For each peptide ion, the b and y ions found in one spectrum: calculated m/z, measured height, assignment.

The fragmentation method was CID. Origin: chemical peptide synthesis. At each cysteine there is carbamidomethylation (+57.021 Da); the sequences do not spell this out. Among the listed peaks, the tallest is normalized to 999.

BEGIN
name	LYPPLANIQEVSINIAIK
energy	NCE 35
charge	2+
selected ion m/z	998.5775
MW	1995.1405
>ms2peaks
758.48,10 = y7
860.50,999 = y16^2
1114.65,10 = y10
1341.77,10 = y12
END

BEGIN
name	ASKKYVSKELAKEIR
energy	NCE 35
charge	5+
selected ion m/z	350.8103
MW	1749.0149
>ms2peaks
159.08,77 = b2
175.12,384 = y1
255.48,77 = b7^3
273.17,461 = y4^2
287.17,77 = b3
288.20,768 = y2
289.67,307 = b5^2
298.18,230 = b8^3
308.69,768 = y5^2
329.54,307 = y8^3
339.20,384 = b6^2
341.19,538 = b9^3
358.55,692 = y9^3
365.23,999 = y6^2
378.89,154 = b10^3
382.72,77 = b7^2
391.57,999 = y10^3
402.57,230 = b11^3
415.27,230 = b4
417.25,692 = y3
429.76,461 = y7^2
445.27,230 = b12^3
445.93,615 = y11^3
446.77,692 = b8^2
488.62,384 = y12^3
493.80,154 = y8^2
511.29,77 = b9^2
537.32,692 = y9^2
545.34,154 = y4
567.83,154 = b10^2
586.85,77 = y10^2
603.35,154 = b11^2
616.38,77 = y5
668.39,77 = y11^2
END

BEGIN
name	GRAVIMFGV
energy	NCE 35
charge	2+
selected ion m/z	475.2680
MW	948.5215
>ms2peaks
175.11,320 = y2
214.13,10 = b2
322.18,629 = y3
384.24,160 = b4
388.22,240 = b7^2
416.73,639 = b8^2
446.76,20 = y8^2
453.22,460 = y4
497.32,460 = b5
566.30,140 = y5
628.36,909 = b6
736.41,110 = y7
775.43,999 = b7
832.45,320 = b8
END

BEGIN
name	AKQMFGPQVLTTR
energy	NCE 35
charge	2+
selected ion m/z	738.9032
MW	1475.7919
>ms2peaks
276.17,40 = y2
328.20,100 = b3
359.22,10 = y6^2
377.21,140 = y3
380.69,20 = b7^2
407.74,50 = y7^2
436.25,30 = y8^2
444.72,20 = b8^2
459.24,130 = b4
490.30,220 = y4
494.26,40 = b9^2
509.79,100 = y9^2
550.80,20 = b10^2
575.31,30 = y10^2
589.37,160 = y5
601.32,40 = b11^2
606.31,230 = b5
639.34,90 = y11^2
651.85,70 = b12^2
663.33,220 = b6
703.38,210 = y12^2
717.43,70 = y6
760.38,20 = b7
814.48,509 = y7
871.50,999 = y8
888.44,70 = b8
987.51,100 = b9
1018.57,719 = y9
1100.59,90 = b10
1149.61,400 = y10
1201.64,40 = b11
1277.67,210 = y11
1302.69,40 = b12
END

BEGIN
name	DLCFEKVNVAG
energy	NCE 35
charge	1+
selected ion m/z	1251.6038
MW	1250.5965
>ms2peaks
389.15,30 = b3
536.22,30 = b4
587.35,60 = y6
665.26,150 = b5
716.39,30 = y7
793.35,80 = b6
863.46,30 = y8
892.42,729 = b7
1006.47,270 = b8
1023.49,50 = y9
1105.53,999 = b9
1136.58,160 = y10
1176.57,519 = b10
END

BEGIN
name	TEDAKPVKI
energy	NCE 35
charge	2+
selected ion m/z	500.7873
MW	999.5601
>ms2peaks
228.66,10 = y4^2
231.10,529 = b2
260.20,230 = y2
292.71,10 = y5^2
321.66,50 = b6^2
328.23,70 = y6^2
346.12,450 = b3
359.27,30 = y3
371.19,50 = b7^2
385.74,380 = y7^2
417.16,290 = b4
435.24,639 = b8^2
450.26,100 = y8^2
456.32,539 = y4
545.26,90 = b5
584.41,150 = y5
642.31,60 = b6
655.45,380 = y6
741.38,549 = b7
770.48,999 = y7
869.47,180 = b8
899.52,10 = y8
END

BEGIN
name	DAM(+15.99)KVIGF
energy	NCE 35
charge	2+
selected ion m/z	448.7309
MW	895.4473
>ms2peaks
166.09,230 = y1
187.07,90 = b2
223.11,659 = y2
334.11,100 = b3
336.19,250 = y3
337.68,50 = b6^2
355.70,200 = y6^2
366.19,30 = b7^2
391.22,130 = y7^2
435.26,30 = y4
462.20,70 = b4
561.27,300 = b5
563.36,360 = y5
674.35,999 = b6
710.39,360 = y6
731.38,250 = b7
END

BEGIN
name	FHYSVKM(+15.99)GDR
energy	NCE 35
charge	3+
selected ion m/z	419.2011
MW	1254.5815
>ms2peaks
175.12,81 = y1
247.61,27 = y4^2
268.12,149 = b4^2
285.13,513 = b2
311.65,54 = y5^2
347.17,108 = y3
361.19,54 = y6^2
381.70,40 = b6^2
404.70,203 = y7^2
448.20,67 = b3
455.22,122 = b7^2
483.73,13 = b8^2
486.23,999 = y8^2
494.20,203 = y4
535.23,40 = b4
541.24,108 = b9^2
554.76,243 = y9^2
622.30,40 = y5
634.30,81 = b5
762.39,40 = b6
END

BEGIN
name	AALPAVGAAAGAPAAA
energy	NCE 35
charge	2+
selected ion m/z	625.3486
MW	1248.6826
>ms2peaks
256.17,130 = b3
329.18,549 = y4
400.22,90 = y5
424.26,210 = b5
457.24,200 = y6
523.32,609 = b6
528.28,420 = y7
580.35,999 = b7
599.31,450 = y8
651.38,410 = b8
670.35,160 = y9
722.42,450 = b9
727.37,649 = y10
793.46,370 = b10
826.44,380 = y11
850.48,130 = b11
897.48,10 = y12
921.52,939 = b12
994.53,589 = y13
1089.61,160 = b14
END

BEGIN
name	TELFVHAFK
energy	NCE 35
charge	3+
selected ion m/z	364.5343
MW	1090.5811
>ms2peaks
231.10,150 = b2
374.71,50 = y6^2
431.25,999 = y7^2
495.77,150 = y8^2
502.28,20 = y4
601.35,40 = y5
END

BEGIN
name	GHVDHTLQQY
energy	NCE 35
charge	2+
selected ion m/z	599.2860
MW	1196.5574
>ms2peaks
182.08,20 = y1
195.09,30 = b2
294.16,30 = b3
310.14,70 = y2
409.18,10 = b4
438.20,30 = y3
444.72,130 = b8^2
508.75,999 = b9^2
546.24,30 = b5
551.28,10 = y4
647.29,30 = b6
652.33,10 = y5
760.37,140 = b7
789.39,10 = y6
888.43,270 = b8
904.42,20 = y7
1003.48,40 = y8
1016.49,30 = b9
END